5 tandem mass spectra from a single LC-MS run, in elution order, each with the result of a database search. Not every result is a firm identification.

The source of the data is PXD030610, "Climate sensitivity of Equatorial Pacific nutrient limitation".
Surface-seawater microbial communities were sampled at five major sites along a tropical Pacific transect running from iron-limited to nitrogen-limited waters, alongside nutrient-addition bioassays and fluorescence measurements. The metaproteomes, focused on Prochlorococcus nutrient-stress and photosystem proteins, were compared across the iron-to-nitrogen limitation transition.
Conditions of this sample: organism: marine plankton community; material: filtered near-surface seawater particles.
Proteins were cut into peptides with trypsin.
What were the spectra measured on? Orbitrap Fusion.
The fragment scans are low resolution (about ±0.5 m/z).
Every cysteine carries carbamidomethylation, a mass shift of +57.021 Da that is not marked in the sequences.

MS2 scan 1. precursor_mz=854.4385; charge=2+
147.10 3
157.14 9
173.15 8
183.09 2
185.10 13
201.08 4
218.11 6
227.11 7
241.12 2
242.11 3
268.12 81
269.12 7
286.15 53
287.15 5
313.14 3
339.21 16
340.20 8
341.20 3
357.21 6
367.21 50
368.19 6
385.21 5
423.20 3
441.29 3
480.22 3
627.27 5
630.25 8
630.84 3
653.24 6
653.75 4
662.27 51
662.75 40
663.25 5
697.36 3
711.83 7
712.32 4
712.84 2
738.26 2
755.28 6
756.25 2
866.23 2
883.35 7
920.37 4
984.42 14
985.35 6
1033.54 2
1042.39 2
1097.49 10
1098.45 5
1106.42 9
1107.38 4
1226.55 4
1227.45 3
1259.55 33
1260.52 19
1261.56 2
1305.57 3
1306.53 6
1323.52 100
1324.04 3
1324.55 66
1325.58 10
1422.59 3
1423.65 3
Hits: no confident match

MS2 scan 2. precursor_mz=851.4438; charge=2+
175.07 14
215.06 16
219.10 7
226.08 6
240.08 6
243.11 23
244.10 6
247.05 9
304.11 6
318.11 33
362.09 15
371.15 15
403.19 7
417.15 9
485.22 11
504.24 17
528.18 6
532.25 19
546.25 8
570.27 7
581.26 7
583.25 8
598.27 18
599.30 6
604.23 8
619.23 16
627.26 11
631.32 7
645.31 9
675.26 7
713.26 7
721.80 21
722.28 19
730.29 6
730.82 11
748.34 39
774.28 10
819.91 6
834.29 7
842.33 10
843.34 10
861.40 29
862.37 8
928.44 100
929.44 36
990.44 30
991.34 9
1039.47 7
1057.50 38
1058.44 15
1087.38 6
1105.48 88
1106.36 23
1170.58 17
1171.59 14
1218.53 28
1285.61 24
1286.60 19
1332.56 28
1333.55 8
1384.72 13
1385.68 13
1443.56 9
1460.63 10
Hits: {"AVM(ox)VDLEPTVVD(me)EVR": 0.85}
Peak assignments: 175.07 -> y1 +R | 403.19 -> y3 +EV | 631.32 -> y5 +VD(me) | 730.29 -> y6 +V | 928.44 -> y8 +PT | 1057.50 -> y9 +E | 1285.61 -> y11 +DL | 1384.72 -> y12 +V | 318.11 -> b3 +AVM(ox) | 417.15 -> b4 +V | 645.31 -> b6 +DL | 774.28 -> b7 +E | 713.26 -> y6-NH3 | 1039.47 -> y9-H2O | 627.26 -> b6-H2O | 504.24 -> a5 | 532.25 -> y4 or b5 | 1170.58 -> y10 or b11 | 842.33 -> precursor-H2O++ | 929.44 -> y8 isotope | 1058.44 -> y9 isotope | 1286.60 -> y11 isotope | 1385.68 -> y12 isotope

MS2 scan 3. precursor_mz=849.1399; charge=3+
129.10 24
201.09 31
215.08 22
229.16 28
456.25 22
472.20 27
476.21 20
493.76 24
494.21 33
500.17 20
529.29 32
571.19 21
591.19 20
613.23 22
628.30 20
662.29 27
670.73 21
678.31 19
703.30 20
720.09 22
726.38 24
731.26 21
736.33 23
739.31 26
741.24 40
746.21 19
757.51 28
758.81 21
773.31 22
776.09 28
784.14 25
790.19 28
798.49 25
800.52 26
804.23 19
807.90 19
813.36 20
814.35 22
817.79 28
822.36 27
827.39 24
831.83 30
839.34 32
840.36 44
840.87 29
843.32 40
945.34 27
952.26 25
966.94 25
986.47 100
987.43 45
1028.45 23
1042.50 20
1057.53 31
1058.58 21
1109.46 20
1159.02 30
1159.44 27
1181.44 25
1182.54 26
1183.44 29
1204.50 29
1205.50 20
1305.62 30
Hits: none found

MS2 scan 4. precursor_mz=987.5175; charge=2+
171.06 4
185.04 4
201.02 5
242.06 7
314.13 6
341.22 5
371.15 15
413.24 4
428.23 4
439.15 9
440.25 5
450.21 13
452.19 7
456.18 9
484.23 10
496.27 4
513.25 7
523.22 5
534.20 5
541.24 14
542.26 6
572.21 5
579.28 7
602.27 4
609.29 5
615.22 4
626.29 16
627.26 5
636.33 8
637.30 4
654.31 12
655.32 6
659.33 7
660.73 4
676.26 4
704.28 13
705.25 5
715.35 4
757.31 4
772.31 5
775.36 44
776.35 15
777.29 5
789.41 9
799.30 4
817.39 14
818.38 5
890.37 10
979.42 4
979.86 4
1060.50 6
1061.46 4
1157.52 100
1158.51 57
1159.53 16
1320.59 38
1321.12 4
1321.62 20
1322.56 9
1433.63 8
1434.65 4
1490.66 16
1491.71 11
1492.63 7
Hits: {"GIAELGIYPAVDPLDSSSR(me)": 0.55, "GIAELGIYPAVDPLD(me)SSSR": 0.30}
These differ only in where the modification sits.
Peak assignments for the leading candidate: 450.21 -> y4 | 775.36 -> y7 +PLD | 890.37 -> y8 +D | 1060.50 -> y10 +AV | 1157.52 -> y11 +P | 579.28 -> y11++ | 1320.59 -> y12 +Y | 660.73 -> y12++ | 1433.63 -> y13 +I | 1490.66 -> y14 +G | 242.06 -> b3 +GIA | 371.15 -> b4 +E | 484.23 -> b5 +L | 541.24 -> b6 +G | 654.31 -> b7 +I | 817.39 -> b8 +Y | 757.31 -> y7-H2O | 523.22 -> b6-H2O | 636.33 -> b7-H2O | 799.30 -> b8-H2O | 456.18 -> a5 | 513.25 -> a6 | 626.29 -> a7 | 789.41 -> a8 | 542.26 -> b6 isotope | 655.32 -> b7 isotope | 776.35 -> y7 isotope | 818.38 -> b8 isotope | 1061.46 -> y10 isotope | 1158.51 -> y11 isotope | 1434.65 -> y13 isotope | 1491.71 -> y14 isotope

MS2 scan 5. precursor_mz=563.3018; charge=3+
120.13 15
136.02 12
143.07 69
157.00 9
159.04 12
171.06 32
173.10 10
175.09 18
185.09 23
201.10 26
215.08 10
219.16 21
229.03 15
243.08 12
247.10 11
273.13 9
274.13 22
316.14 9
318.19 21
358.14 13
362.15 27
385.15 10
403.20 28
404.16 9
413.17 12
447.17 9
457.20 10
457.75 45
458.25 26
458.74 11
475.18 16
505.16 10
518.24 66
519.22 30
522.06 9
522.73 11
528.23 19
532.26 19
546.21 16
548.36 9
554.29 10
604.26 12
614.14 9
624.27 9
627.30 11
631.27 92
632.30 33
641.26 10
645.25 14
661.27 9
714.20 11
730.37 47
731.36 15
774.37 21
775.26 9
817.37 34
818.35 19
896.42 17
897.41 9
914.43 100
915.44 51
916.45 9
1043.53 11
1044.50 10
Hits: no reliable match